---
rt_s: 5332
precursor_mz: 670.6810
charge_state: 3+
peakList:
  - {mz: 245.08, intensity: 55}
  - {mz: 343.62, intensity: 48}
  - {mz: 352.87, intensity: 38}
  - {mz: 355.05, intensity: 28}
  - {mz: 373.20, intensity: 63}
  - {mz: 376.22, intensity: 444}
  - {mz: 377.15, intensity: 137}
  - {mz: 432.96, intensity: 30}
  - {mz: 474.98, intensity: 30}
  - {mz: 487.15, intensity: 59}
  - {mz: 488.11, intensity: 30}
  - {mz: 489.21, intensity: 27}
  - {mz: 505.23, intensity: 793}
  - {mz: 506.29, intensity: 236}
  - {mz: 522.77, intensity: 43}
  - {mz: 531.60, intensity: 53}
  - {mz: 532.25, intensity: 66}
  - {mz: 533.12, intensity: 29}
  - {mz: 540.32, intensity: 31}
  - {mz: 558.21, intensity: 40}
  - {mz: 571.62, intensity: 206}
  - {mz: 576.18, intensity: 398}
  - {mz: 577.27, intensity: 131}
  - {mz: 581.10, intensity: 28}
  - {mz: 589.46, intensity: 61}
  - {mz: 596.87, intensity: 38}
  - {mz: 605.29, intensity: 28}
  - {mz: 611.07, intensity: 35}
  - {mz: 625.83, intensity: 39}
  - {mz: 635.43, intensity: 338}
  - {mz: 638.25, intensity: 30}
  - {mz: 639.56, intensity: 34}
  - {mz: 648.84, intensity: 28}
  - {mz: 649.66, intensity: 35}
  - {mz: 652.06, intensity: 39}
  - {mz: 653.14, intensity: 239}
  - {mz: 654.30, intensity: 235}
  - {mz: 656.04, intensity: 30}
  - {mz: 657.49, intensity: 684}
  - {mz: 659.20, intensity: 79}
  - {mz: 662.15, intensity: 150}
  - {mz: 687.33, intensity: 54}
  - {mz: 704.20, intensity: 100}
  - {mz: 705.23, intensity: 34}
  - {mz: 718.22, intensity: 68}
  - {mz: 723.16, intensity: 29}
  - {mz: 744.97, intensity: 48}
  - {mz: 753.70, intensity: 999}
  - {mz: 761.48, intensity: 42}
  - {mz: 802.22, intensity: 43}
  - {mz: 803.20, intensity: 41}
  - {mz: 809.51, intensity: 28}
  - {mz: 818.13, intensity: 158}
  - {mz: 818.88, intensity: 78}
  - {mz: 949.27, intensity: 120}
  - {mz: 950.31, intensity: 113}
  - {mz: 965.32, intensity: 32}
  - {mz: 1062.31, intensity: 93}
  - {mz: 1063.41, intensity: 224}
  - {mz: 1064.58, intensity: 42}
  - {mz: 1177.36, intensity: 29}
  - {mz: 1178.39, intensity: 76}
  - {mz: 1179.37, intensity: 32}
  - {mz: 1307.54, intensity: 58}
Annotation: 376.22 y(1), 377.15 y(1) 13C, 487.15 y(2)-H2O, 505.23 y(2), 506.29 y(2) 13C, 540.32 b(2), 558.21 y(3)-H2O, 576.18 y(3), 577.27 y(3) 13C, 653.14 y(9)-H2O 2+, 659.20 a(3), 662.15 y(9) 2+, 704.20 y(4), 705.23 y(4) 13C, 753.70 b(10) 2+, 802.22 b(4), 818.13 b(11) 2+, 949.27 b(5), 1062.31 b(6), 1177.36 b(7)
Match: (+229.16)-YFFDFLDEQAEK(+229.16)
Match confidence: 99%
Modifications: a TMT 6/10/11-plex tag on the N-terminus and a TMT 6/10/11-plex tag on K12; Molecular formula: C90[13C]8H138N16[15N]2O27; Explained intensity: 56%; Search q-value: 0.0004; Protein: Plexin-B2 (PLXNB2, O15031); Organism: Homo sapiens; Precursor neutral mass: 2009.021 Da

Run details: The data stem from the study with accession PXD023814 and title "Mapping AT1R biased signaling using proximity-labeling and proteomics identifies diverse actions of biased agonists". The specimen is from Homo sapiens. The study maps proteins near the angiotensin II type 1 receptor (AT1R) after stimulation with six ligands of different bias (full agonist, partial agonist, G protein-biased and beta-arrestin-biased agonists) at 90 s, 10 min and 60 min, using APEX peroxidase proximity labeling in receptor-overexpressing cells. Biotinylated proteins were enriched and quantified by multiplexed TMT proteomics, with four independent experiments per time point. Experimental condition: material: cells (streptavidin-enriched proximity-labeled proteins); genotype: doxycycline-inducible AT1R-APEX overexpression; extract: biotin-streptavidin enrichment; method: TMT multiplexed labeling, Orbitrap. Proteolysis: trypsin. The fragmentation method was CID. Fragment tolerance: 0.5 m/z.